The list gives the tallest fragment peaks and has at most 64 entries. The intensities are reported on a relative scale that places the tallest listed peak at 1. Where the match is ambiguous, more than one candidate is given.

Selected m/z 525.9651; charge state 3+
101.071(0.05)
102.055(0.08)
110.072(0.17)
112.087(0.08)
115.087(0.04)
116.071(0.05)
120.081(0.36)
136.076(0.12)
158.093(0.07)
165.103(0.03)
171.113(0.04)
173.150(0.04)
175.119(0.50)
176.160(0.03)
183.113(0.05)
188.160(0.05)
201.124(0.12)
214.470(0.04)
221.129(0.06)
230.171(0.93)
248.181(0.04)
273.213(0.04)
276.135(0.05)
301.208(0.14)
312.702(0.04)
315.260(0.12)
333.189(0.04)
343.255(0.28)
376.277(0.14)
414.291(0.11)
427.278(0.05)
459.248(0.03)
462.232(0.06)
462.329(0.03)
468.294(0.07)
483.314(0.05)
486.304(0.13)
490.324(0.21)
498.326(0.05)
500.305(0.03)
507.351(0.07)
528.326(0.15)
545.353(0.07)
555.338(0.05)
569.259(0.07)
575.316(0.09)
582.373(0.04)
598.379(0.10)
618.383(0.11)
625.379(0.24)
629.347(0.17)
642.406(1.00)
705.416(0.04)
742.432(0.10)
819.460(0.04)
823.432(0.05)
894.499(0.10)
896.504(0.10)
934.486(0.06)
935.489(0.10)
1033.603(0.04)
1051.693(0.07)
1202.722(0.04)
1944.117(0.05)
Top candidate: [TMT6plex]-LFQSNDPTLRR
Match probability: 0.99
Other possibilities: none in contention
Error: +0.2 ppm
Backbone bonds with an ion: 8 of 10
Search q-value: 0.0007
Protein match: Coatomer subunit gamma-1 (COPG1, Q9Y678)
Location: 76-86
Precursor neutral mass: 1574.873 Da
Residues the ladder does not order: T8-R10
Annotated peaks: 175.12 (y1), 545.35 (y4), 642.41 (y5), 343.26 (b1), 490.32 (b2), 618.38 (b3), 705.42 (b4), 819.46 (b5), 934.49 (b6), 158.09 (y1-NH3), 427.28 (y3-NH3), 528.33 (y4-NH3), 625.38 (y5-NH3), 312.70 (y5-H2O²⁺), 315.26 (a1), 462.33 (a2), 276.14 (internal-FQ), 468.29 (internal-PTLR), 101.07 (immonium Q), 112.09 (immonium R-NH3), 120.08 (immonium F), 230.17 (whole tag)

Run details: This one is from Homo sapiens. Tryptic digestion, TMT 10-plex labelling of eight samples, pooling, basic reversed-phase HPLC into 12 fractions; each fraction analysed directly for proteome and after phosphopeptide enrichment; HCD on Q Exactive HF-X; MaxQuant/Andromeda peak lists. Conditions of this sample: strain: iPSC line with NKX2-1 GFP and SFTPC tdTomato reporters; material: iPSC-derived alveolar epithelial type 2 cells; genotype: doxycycline-inducible KRAS G12D in AAVS1; extract: whole proteome; tmt mix: doxycycline vs vehicle. The peptides come from proteins digested with trypsin. Source instrument: Q Exactive HF-X. Peaks come from MaxQuant's processed lists, in which most multiply charged fragments are given as 1+.